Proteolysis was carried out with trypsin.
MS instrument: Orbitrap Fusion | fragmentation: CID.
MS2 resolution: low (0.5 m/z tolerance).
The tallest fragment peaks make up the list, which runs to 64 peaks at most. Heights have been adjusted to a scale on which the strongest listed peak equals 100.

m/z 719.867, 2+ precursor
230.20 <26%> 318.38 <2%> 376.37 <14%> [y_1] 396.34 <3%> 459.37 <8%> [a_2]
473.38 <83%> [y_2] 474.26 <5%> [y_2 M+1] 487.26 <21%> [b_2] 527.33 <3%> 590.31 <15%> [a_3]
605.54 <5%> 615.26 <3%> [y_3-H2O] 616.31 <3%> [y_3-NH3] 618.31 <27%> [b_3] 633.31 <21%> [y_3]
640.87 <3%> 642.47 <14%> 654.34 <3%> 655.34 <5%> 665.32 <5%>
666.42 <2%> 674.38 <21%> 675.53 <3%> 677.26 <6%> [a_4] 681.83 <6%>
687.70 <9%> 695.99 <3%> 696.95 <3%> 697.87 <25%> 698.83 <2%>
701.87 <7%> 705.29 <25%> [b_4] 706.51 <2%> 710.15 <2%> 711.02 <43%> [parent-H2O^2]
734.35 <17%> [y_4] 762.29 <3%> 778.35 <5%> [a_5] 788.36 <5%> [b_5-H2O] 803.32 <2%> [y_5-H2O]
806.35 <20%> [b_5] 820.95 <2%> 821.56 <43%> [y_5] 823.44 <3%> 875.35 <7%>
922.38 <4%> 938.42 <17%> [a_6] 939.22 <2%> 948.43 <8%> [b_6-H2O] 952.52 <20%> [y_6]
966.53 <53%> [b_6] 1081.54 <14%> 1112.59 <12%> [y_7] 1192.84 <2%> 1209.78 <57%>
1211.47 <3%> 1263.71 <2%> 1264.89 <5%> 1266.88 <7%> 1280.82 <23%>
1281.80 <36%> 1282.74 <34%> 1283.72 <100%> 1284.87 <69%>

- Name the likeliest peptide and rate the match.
  [TMT6plex]-PC[Carbamidomethyl]MSTC[Carbamidomethyl]PK[TMT6plex], 99%

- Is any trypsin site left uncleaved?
  No missed sites.

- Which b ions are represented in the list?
  b2, b3, b4, b5 and b6.

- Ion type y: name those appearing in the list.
  y1, y2, y3, y4, y5, y6 and y7.

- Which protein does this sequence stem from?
  Fe-hydrogenase (PAPYR_6388, A0ABQ8UFD4), residues 148 to 155; number of other genes with the same peptide: 4.